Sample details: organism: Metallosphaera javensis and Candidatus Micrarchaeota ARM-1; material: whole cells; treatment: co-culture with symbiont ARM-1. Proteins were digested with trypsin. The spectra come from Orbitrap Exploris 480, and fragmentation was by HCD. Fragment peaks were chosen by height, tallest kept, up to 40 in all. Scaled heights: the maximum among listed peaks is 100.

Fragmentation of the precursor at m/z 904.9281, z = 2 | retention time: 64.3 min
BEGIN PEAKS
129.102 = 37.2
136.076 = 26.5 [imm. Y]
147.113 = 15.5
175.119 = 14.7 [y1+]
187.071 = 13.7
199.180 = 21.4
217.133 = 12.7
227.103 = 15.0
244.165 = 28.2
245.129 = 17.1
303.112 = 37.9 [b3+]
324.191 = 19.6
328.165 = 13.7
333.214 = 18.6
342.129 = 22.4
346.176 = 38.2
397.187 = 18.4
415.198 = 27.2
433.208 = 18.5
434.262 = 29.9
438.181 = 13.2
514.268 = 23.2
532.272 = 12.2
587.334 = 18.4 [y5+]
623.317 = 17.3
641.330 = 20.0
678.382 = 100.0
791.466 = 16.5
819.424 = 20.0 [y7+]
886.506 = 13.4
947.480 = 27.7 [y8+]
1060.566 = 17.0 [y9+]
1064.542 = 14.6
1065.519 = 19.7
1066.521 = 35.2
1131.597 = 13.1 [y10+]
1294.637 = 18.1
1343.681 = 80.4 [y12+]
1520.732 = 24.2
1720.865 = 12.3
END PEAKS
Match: MGNYPDALQMTPAMLR
Confidence in the match: 99%
Mods: none
Mass error: -0.2 ppm
Neutral mass: 1807.842 Da
Order not fixed by the main ion series: M1-N3, P5-D6, M10-T11, P12-L15